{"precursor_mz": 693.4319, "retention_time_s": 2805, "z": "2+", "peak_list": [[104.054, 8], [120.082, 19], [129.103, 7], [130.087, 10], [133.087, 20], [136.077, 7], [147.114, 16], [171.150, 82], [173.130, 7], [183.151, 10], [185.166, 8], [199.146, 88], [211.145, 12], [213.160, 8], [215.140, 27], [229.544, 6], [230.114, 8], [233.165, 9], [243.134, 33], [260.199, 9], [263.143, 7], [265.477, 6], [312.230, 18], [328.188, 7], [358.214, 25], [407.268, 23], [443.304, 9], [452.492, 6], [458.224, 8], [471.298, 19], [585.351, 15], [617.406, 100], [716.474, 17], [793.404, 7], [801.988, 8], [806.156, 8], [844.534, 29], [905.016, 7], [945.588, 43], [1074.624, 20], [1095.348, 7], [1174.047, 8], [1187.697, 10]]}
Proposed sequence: VVIETGAVPIFIK (confidence 99%)
Mods: none
Molecular formula: C67H112N14O17
Calculated mass: 1384.8330 Da
Precursor mass error: +11.7 ppm
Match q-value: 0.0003
Neutral mass: 1384.849 Da
Identified fragments: 120.082 immonium F, 129.103 y1-H2O, 130.087 y1-NH3, 147.114 y1, 171.150 a2, 183.151 internal PI-CO, 185.166 internal VI-CO, 199.146 b2, 211.145 internal PI, 213.160 internal VI, 215.140 internal IE-CO, 230.114 internal TGA, 243.134 internal IE, 260.199 y2, 312.230 b3, 358.214 internal PIF, 407.268 y3, 471.298 internal PIFI, 585.351 y11-H2O^2+, 617.406 y5, 716.474 y6, 844.534 y8, 945.588 y9, 1074.624 y10

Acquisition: Proteins were proteolysed with trypsin. The instrument used was Q Exactive.